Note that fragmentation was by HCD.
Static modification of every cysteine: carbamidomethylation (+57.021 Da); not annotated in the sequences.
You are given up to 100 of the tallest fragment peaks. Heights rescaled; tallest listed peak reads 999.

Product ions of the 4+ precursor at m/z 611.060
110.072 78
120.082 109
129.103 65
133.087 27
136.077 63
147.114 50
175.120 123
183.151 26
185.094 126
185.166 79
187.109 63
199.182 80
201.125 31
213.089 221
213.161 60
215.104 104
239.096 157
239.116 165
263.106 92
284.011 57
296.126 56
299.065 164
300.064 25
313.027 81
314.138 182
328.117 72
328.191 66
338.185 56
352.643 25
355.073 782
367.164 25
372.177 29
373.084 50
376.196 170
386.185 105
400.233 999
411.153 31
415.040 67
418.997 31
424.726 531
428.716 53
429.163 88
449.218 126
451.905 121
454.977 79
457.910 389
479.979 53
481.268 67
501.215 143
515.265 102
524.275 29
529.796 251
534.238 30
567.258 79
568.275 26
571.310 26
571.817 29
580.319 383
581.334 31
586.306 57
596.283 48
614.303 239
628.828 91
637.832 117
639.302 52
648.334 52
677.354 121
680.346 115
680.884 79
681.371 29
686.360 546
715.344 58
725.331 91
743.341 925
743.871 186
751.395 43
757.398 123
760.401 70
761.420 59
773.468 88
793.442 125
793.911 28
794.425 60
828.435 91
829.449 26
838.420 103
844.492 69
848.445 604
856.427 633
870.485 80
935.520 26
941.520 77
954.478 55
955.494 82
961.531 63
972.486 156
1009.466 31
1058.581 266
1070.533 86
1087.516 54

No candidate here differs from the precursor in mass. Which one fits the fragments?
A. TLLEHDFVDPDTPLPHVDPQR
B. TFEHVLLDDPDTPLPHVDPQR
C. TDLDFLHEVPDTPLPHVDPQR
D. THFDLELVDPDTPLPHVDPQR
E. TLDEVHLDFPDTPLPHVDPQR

D, which is THFDLELVDPDTPLPHVDPQR. Match counts for b and y ions: 20 for A, 19 for B, 16 for C, 26 for D and 16 for E.

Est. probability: 0.99
Annotation: imm(H) = 110.072; imm(F) = 120.082; y_1 = 175.120; int. DP-28 = 185.094; int. LV-28 = 185.166; int. VD-28 = 187.109; int. DP = 213.089; int. LV = 213.161; int. VD = 215.104; b_2 = 239.116; int. FD = 263.106; int. PDT-18 = 296.126; int. PDT = 314.138; int. DPD = 328.117; int. LVD = 328.191; b_6^2+ = 372.177; y_6^2+ = 376.196; b_3 = 386.185; y_3 = 400.233; y_7^2+ = 424.726; b_7^2+ = 428.716; int. DPDT = 429.163; int. PHVD = 449.218; y_12^3+ = 457.910; y_8^2+ = 481.268; b_4 = 501.215; y_4 = 515.265; int. PDTPL = 524.275; y_9^2+ = 529.796; y_10-18^2+ = 571.310; y_10^2+ = 580.319; a_5 = 586.306; b_5-18 = 596.283; b_5 = 614.303; y_11-18^2+ = 628.828; y_11^2+ = 637.832; y_12-18^2+ = 677.354; y_12^2+ = 686.360; a_6 = 715.344; b_6-18 = 725.331; b_6 = 743.341; y_13^2+ = 743.871; y_6 = 751.395; a_7 = 828.435; b_7-18 = 838.420; y_7 = 848.445; b_7 = 856.427; b_8 = 955.494; y_8 = 961.531; y_9 = 1058.581; b_9 = 1070.533